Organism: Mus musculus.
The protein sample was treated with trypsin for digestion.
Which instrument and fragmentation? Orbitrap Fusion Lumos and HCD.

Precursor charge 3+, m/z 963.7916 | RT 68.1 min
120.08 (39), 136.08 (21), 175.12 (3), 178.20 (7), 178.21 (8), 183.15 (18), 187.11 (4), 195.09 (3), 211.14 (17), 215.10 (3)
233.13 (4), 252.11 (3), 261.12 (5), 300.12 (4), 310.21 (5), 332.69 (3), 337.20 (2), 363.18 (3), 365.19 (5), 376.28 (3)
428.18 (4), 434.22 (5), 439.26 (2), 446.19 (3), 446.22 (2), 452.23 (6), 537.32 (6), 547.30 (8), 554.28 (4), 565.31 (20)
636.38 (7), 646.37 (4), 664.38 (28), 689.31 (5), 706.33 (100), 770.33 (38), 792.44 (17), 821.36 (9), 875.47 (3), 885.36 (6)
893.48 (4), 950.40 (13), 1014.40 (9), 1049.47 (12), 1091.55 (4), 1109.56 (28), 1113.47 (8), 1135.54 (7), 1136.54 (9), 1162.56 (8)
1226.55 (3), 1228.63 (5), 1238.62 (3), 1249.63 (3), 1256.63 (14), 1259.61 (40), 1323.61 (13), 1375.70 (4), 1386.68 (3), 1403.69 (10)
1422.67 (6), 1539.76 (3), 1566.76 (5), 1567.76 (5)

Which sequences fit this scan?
{"HGGLSLVQTTDFFYPLVEDPYM[Oxidation]MGR": "90%", "HGGLSLVQTTDFFYPLVEDPYMM[Oxidation]GR": "5%"}

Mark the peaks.
- 706.33: y6-CH4SO
- 1259.61: y11-CH4SO
- 120.08: F immonium
- 770.33: y6
- 1109.56: b11
- 664.38: b7
- 136.08: Y immonium
- 565.31: b6
- 183.15: internal PL-CO
- 211.14: internal PL
- 792.44: b8
- 1256.63: b12
- 1323.61: y11
- 950.40: y8-CH4SO
- 1049.47: y17++
- 1403.69: b13
- 821.36: y7-CH4SO
- 1014.40: y8
- 547.30: b6-H2O
- 1113.47: y9
- 1162.56: y10-CH4SO
- 636.38: a7
- 452.23: b5
- 1422.67: y12-CH4SO
- 537.32: a6
- 885.36: y7
- 365.19: b4
- 1567.76: b14 isotope
- 434.22: b5-H2O
- 1228.63: a12
- 261.12: internal YP
- 1566.76: b14
- 310.21: internal PLV
- 233.13: internal YP-CO
- 554.28: internal PLVED
- 893.48: b9
- 1375.70: a13
- 1091.55: b11-H2O
- 646.37: b7-H2O
- 446.19: internal QTTD
- 1226.55: y10
- 875.47: b9-H2O
- 363.18: y3
- 332.69: b7++
- 175.12: y1
- 195.09: b2
- 1238.62: b12-H2O
- 252.11: b3
- 446.22: y4-CH4SO
- 337.20: a4
- 439.26: internal PLVE